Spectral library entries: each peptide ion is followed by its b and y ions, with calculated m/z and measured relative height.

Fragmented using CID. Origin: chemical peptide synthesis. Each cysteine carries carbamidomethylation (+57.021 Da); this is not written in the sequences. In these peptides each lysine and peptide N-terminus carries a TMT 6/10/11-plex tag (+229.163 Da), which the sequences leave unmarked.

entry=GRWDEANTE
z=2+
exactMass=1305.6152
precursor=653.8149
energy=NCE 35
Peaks
1) 249.108:90 <y2>
2) 287.192:20 <b1>
3) 363.151:40 <y3>
4) 372.703:999 <b4(2+)>
5) 434.188:20 <y4>
6) 437.224:310 <b5(2+)>
7) 443.293:110 <b2>
8) 472.743:130 <b6(2+)>
9) 510.723:50 <y8(2+)>
10) 529.764:669 <b7(2+)>
11) 563.231:80 <y5>
12) 580.288:539 <b8(2+)>
13) 629.372:190 <b3>
14) 678.258:10 <y6>
15) 744.399:410 <b4>
16) 864.337:30 <y7>
17) 873.442:70 <b5>
18) 944.479:80 <b6>
19) 1020.438:10 <y8>
20) 1058.522:160 <b7>
21) 1159.569:10 <b8>

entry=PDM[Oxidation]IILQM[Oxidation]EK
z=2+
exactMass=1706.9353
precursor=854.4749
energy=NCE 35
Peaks
1) 376.276:500 <y1>
2) 442.250:999 <b2>
3) 633.854:500 <y8(2+)>
4) 780.412:250 <y4>
5) 815.453:500 <b5>
6) 1203.631:250 <b8>
7) 1266.700:250 <y8>

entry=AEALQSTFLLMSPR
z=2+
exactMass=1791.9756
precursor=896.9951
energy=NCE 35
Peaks
1) 272.172:80 <y2>
2) 301.207:240 <b1>
3) 359.204:150 <y3>
4) 430.250:999 <b2>
5) 432.244:20 <y7(2+)>
6) 490.244:190 <y4>
7) 501.287:949 <b3>
8) 526.284:10 <y9(2+)>
9) 603.328:310 <y5>
10) 614.371:839 <b4>
11) 716.412:250 <y6>
12) 742.430:699 <b5>
13) 829.462:300 <b6>
14) 863.481:350 <y7>
15) 930.509:210 <b7>
16) 964.528:340 <y8>
17) 1051.560:939 <y9>
18) 1077.578:320 <b8>
19) 1179.619:899 <y10>
20) 1190.662:569 <b9>
21) 1292.703:609 <y11>
22) 1303.746:470 <b10>
23) 1363.740:669 <y12>
24) 1434.786:200 <b11>
25) 1492.783:500 <y13>
26) 1521.818:110 <b12>
27) 1618.871:80 <b13>